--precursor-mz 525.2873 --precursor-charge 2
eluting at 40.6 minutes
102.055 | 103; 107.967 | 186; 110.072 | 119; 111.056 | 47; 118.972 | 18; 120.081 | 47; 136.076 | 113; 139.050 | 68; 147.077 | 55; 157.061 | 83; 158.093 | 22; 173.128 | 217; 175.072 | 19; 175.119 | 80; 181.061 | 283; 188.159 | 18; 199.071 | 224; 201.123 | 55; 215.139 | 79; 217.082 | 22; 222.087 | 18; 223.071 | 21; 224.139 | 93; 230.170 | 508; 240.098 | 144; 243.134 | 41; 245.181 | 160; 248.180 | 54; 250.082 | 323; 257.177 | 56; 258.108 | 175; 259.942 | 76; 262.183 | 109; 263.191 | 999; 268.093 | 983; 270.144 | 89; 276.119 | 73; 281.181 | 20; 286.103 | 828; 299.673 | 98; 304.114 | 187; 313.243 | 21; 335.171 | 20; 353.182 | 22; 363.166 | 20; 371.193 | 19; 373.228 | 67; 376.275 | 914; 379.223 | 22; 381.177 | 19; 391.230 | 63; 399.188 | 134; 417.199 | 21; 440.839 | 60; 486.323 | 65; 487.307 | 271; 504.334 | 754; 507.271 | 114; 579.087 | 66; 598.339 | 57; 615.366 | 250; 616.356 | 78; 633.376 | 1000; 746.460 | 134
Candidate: [Acetyl]-SSSIEQK[TMT6plex]
Estimated confidence: confident
Formula: C41[13C]4H77N10[15N]O17
Calculated monoisotopic mass: 1048.5603 Da
Mass error: -0.3 ppm
Bonds covered: 5 of 6
Protein match: PHD finger protein 6 (Phf6, Q9D4J7)
Observed mass: 1048.560 Da
Explained peaks: [(102.055, "a1+"), (147.077, "SS-CO internal"), (157.061, "SS-H2O internal"), (173.128, "SI-CO internal"), (175.072, "SS internal"), (199.071, "b2-H2O+"), (201.123, "SI internal"), (215.139, "IE-CO internal"), (217.082, "b2+"), (230.170, "whole tag"), (240.098, "EQ-H2O internal"), (243.134, "IE internal"), (258.108, "EQ internal"), (276.119, "a3+"), (286.103, "b3-H2O+"), (304.114, "b3+"), (353.182, "IEQ-H2O internal"), (371.193, "IEQ internal"), (376.275, "y1+"), (399.188, "b4-H2O+"), (417.199, "b4+"), (486.323, "y2-H2O+"), (487.307, "y2-NH3+"), (504.334, "y2+"), (615.366, "y3-H2O+"), (616.356, "y3-NH3+"), (633.376, "y3+"), (746.460, "y4+")]

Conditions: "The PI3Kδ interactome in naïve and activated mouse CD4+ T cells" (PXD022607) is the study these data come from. Sample origin: Mus musculus. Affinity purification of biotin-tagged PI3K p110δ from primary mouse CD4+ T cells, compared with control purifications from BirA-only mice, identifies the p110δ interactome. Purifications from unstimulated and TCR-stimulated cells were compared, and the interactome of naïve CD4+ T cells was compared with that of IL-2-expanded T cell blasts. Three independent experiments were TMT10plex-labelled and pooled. Recorded for this sample: material: CD4+ T cell blasts; extract: streptavidin affinity purification; mixed: p110δ-AviTag vs control pull-down, unstimulated vs TCR-stimulated. The protein sample was treated with trypsin for digestion. Fragmentation by HCD; spectra measured on Q Exactive Plus.